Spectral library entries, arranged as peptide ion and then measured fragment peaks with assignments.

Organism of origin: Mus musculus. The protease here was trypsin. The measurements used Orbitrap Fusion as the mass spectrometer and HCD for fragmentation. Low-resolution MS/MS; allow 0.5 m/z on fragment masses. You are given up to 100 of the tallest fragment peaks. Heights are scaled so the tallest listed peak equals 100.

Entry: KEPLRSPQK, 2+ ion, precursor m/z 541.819
1) 129.12   41 "y1-H2O"
2) 130.13   18
3) 136.16   4
4) 147.15   41 "y1"
5) 167.11   5
6) 175.16   5
7) 239.17   9
8) 240.18   15 "b2-H2O"
9) 242.15   9
10) 257.19   32 "y2-H2O"
11) 258.13   49 "b2"
12) 275.16   33 "y2"
13) 313.07   4
14) 340.08   4
15) 348.32   29
16) 357.29   4
17) 376.20   4
18) 388.28   10
19) 404.92   9
20) 447.08   7
21) 456.29   17
22) 468.39   9 "b4"
23) 489.23   11
24) 490.24   10
25) 530.45   13
26) 532.46   12
27) 533.20   34 "p-H2O 2+"
28) 533.81   15
29) 536.24   19
30) 618.26   9
31) 624.29   18 "b5"
32) 627.37   14
33) 667.30   16
34) 695.33   100
35) 696.36   31
36) 712.44   3
37) 729.35   6
38) 746.32   11
39) 747.33   7
40) 780.40   51
41) 781.39   18
42) 800.42   4
43) 808.41   92 "b7"
44) 809.37   35 "b7 13C"
45) 810.22   4
46) 855.42   4
47) 893.41   5
48) 908.46   11 "a8"
49) 909.44   7
50) 936.48   39 "b8"
51) 937.48   24
52) 938.53   4
53) 954.51   6 "y8"
ID confidence: very high

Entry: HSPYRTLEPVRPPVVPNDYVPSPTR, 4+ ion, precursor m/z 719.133
1) 129.15   12
2) 136.03   27 "immonium Y"
3) 147.16   10
4) 159.12   8
5) 185.13   7
6) 197.16   7 "a2"
7) 215.16   4
8) 225.04   34 "b2"
9) 234.20   5
10) 251.20   9
11) 278.16   5
12) 279.15   18 "y5 2+"
13) 303.33   5
14) 327.03   11
15) 333.25   4
16) 359.69   3
17) 371.14   3
18) 373.22   5 "y3"
19) 425.00   5
20) 456.87   4
21) 460.25   5 "y4"
22) 484.03   10
23) 492.60   8
24) 493.36   5
25) 535.30   8
26) 557.24   93 "y5"
27) 558.16   23 "y5 13C"
28) 564.60   10
29) 573.07   7
30) 589.21   6
31) 651.97   13
32) 656.33   18 "y6"
33) 682.41   13
34) 685.91   29 "b18 3+"
35) 686.82   14
36) 695.96   10
37) 709.85   10
38) 714.71   48 "p-H2O 4+"
39) 725.33   11 "b6-NH3"
40) 731.04   10
41) 740.13   15 "b19 3+"
42) 819.43   12 "y7"
43) 851.14   14
44) 864.75   17 "b15 2+"
45) 865.57   21
46) 883.42   9
47) 884.10   100 "y23 3+"
48) 906.28   5
49) 912.98   63 "y24 3+"
50) 916.14   21
51) 916.83   7
52) 945.59   10 "y17 2+"
53) 963.58   8
54) 1018.78   6
55) 1019.67   10
56) 1028.15   51 "b18 2+"
57) 1028.99   18
58) 1084.45   4
59) 1085.26   5
60) 1102.14   9
61) 1107.77   7
62) 1109.75   43 "b19 2+"
63) 1110.50   13
64) 1145.51   12 "y10"
65) 1159.58   14 "b20 2+"
66) 1231.17   2
67) 1233.58   2
68) 1244.49   1
69) 1282.47   2
70) 1290.62   3 "b23-H2O 2+"
71) 1299.86   2
72) 1322.59   2
73) 1334.69   2
74) 1339.96   1
75) 1378.56   1
76) 1400.95   1
77) 1408.77   2
78) 1415.76   1
79) 1433.74   1 "b12"
80) 1487.87   1
81) 1504.73   1
82) 1508.54   1
83) 1538.82   1
84) 1584.59   1
ID confidence: very high

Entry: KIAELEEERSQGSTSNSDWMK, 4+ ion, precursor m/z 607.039
1) 129.06   78 "y1-H2O"
2) 130.11   27
3) 147.12   31 "y1"
4) 157.03   15 "b3 2+"
5) 159.05   22 "immonium W"
6) 185.04   20
7) 201.11   14
8) 202.07   13
9) 242.11   15 "b2"
10) 243.16   7
11) 272.21   7
12) 278.19   19 "y2 or b5 2+"
13) 314.17   10
14) 342.52   7
15) 373.79   10
16) 381.79   8
17) 389.22   9
18) 390.28   7
19) 425.40   16
20) 442.24   20 "b4"
21) 451.81   26
22) 464.26   36 "y3"
23) 465.10   13 "y3 13C"
24) 499.69   14
25) 545.73   31
26) 555.25   38 "b5"
27) 579.28   25 "y4"
28) 590.96   27
29) 593.37   28 "b10 2+"
30) 598.22   22
31) 601.35   52
32) 657.19   32 "b11 2+"
33) 666.26   53 "y5"
34) 685.88   80 "b12 2+"
35) 720.51   39 "b13-H2O 2+"
36) 729.49   50 "b13 2+"
37) 762.16   21
38) 770.91   46 "b14-H2O 2+"
39) 780.20   100 "y6 or b14 2+"
40) 781.22   26
41) 814.48   20 "b15-H2O 2+"
42) 818.39   14
43) 850.38   16 "y7-NH3"
44) 853.68   13
45) 867.28   43 "y7"
46) 868.32   22 "y7 13C"
47) 909.18   9
48) 951.32   6 "y8-NH3"
49) 968.34   16 "y8"
50) 969.35   6 "y8 13C"
51) 970.34   6
52) 974.45   7
53) 1003.41   5
54) 1013.46   5
55) 1058.30   5
56) 1072.39   5
57) 1075.79   4
58) 1076.92   4
59) 1101.43   3
60) 1127.41   2
61) 1129.46   9
62) 1164.54   2
63) 1186.56   2
64) 1198.62   3
65) 1205.55   2
66) 1216.62   6
67) 1217.57   2
68) 1220.47   1
69) 1274.77   2
70) 1289.91   1
71) 1300.35   2
72) 1313.62   1 "b11"
73) 1327.50   2 "y12"
74) 1329.64   1
75) 1334.46   1
76) 1344.78   1
77) 1407.58   1
78) 1430.18   1
79) 1637.87   1
ID confidence: very high

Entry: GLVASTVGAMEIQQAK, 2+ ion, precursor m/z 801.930
1) 129.16   13 "y1-H2O"
2) 136.10   10
3) 143.15   18 "a2"
4) 147.02   8 "y1"
5) 171.10   30 "b2"
6) 183.15   8
7) 218.17   10 "y2"
8) 225.20   12
9) 226.14   9
10) 242.15   11 "a3"
11) 270.15   56 "b3"
12) 271.16   10
13) 329.20   11 "y3-NH3"
14) 341.16   33 "b4"
15) 342.14   8
16) 346.15   13 "y3"
17) 371.22   9
18) 395.23   8
19) 412.22   8
20) 423.21   8
21) 440.24   15
22) 456.28   9 "y4-H2O"
23) 457.22   17 "y4-NH3"
24) 474.27   22 "y4"
25) 502.26   8
26) 511.28   13 "b6-H2O"
27) 512.31   6
28) 529.37   9 "b6"
29) 587.36   15 "y5"
30) 592.29   9
31) 610.30   11 "b7-H2O"
32) 646.92   5
33) 649.27   5
34) 656.25   5
35) 698.44   5 "y6-H2O"
36) 699.47   6 "y6-NH3"
37) 705.23   7
38) 707.35   9
39) 716.33   16 "y6"
40) 783.48   7
41) 784.53   8
42) 792.60   9
43) 847.32   21 "y7"
44) 848.34   10 "y7 13C"
45) 876.51   7
46) 888.41   9
47) 918.47   26 "y8"
48) 919.49   14 "y8 13C"
49) 958.49   7 "y9-NH3"
50) 975.41   100 "y9"
51) 976.43   67 "y9 13C"
52) 977.47   18
53) 1004.43   5
54) 1013.57   5
55) 1027.75   6
56) 1074.52   33 "y10"
57) 1075.52   19 "y10 13C"
58) 1076.56   8
59) 1102.65   4
60) 1116.46   8
61) 1130.33   4
62) 1158.13   4
63) 1175.54   24 "y11"
64) 1176.59   16 "y11 13C"
65) 1217.55   5
66) 1227.61   8
67) 1244.62   5 "y12-H2O"
68) 1262.60   29 "y12"
69) 1263.56   24 "y12 13C"
70) 1264.60   10
71) 1315.83   3
72) 1316.68   3
73) 1317.63   2
74) 1333.62   16 "y13"
75) 1334.65   14 "y13 13C"
76) 1335.63   7
77) 1412.43   1
78) 1413.88   2
79) 1418.84   3
80) 1422.01   1
81) 1437.81   1
82) 1487.89   1
ID confidence: very high

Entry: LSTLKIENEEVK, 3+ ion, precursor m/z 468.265
1) 129.10   100 "y1-H2O"
2) 130.08   24
3) 140.11   19
4) 147.03   35 "y1"
5) 173.08   37 "a2"
6) 187.10   31
7) 201.12   25 "b2"
8) 217.11   8
9) 228.26   8
10) 242.12   14
11) 246.15   34 "y2"
12) 284.18   15 "b3-H2O"
13) 349.28   7
14) 355.23   6
15) 357.23   9 "y3-H2O"
16) 372.78   11
17) 375.30   8 "y3"
18) 377.30   11
19) 431.34   10
20) 456.39   16
21) 459.29   12
22) 494.81   44 "y8 2+"
23) 525.42   11
24) 544.28   10
25) 551.31   28 "y9 2+"
26) 566.80   13
27) 577.48   18
28) 586.26   14
29) 601.67   36 "y10 2+"
30) 618.18   17 "y5"
31) 619.09   17
32) 627.55   15
33) 645.28   69 "y11 2+"
34) 645.96   44
35) 729.35   7 "y6-H2O"
36) 743.35   6
37) 746.45   5
38) 747.33   34 "y6"
39) 748.30   13 "y6 13C"
40) 784.37   4
41) 842.43   5 "y7-H2O"
42) 843.48   4
43) 860.36   66 "y7"
44) 861.31   28 "y7 13C"
45) 862.29   5
46) 889.45   3
47) 915.38   3
48) 939.43   3
49) 957.47   3
50) 970.50   3 "y8-H2O"
51) 988.48   32 "y8"
52) 989.46   12 "y8 13C"
53) 1008.52   2
54) 1009.50   2
55) 1027.42   2
56) 1044.41   6
57) 1045.40   3
58) 1056.53   2
59) 1101.73   3 "y9"
60) 1102.61   3
61) 1143.63   4
ID confidence: very high

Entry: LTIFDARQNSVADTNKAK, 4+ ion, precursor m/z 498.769
1) 129.09   46 "y1-H2O"
2) 142.18   16
3) 147.13   14 "y1"
4) 173.12   16
5) 187.18   100 "a2"
6) 197.16   18 "b2-H2O"
7) 200.11   19 "y2-H2O"
8) 201.18   17
9) 215.19   43 "b2"
10) 233.10   17
11) 251.11   33
12) 261.21   11
13) 310.21   11 "b3-H2O"
14) 327.46   8
15) 328.39   9 "b3 or y3-H2O"
16) 338.97   9 "y6 2+"
17) 359.19   10
18) 374.11   11 "y7 2+"
19) 457.89   15
20) 490.19   22
21) 494.24   21 "p-H2O 4+"
22) 495.12   16
23) 533.85   11
24) 543.93   12
25) 552.73   14
26) 561.21   16 "y5"
27) 564.89   12 "b10-H2O 2+"
28) 584.43   14
29) 601.37   12
30) 603.72   11
31) 605.18   17
32) 626.28   21
33) 633.44   26
34) 676.34   21 "y6"
35) 701.80   26 "y13 2+"
36) 720.23   30
37) 747.32   49 "y7"
38) 748.30   24 "y7 13C"
39) 759.48   45 "y14 2+"
40) 760.56   15
41) 819.27   13
42) 824.13   10 "b15 2+ or y15-H2O 2+"
43) 824.99   16
44) 833.04   88 "y15 2+"
45) 834.10   25
46) 846.56   8 "y8"
47) 900.54   2
48) 914.47   4 "b17-H2O 2+"
49) 918.44   6
50) 919.45   4
51) 932.46   7
52) 933.45   4
53) 1014.23   1
54) 1032.06   2
55) 1033.32   3
56) 1034.63   2
57) 1048.63   2
58) 1049.49   2
59) 1104.48   4
60) 1105.47   3
61) 1120.45   1
62) 1190.47   2
63) 1205.62   1
64) 1218.58   1
65) 1300.64   1
66) 1319.59   3
67) 1320.67   1
ID confidence: very high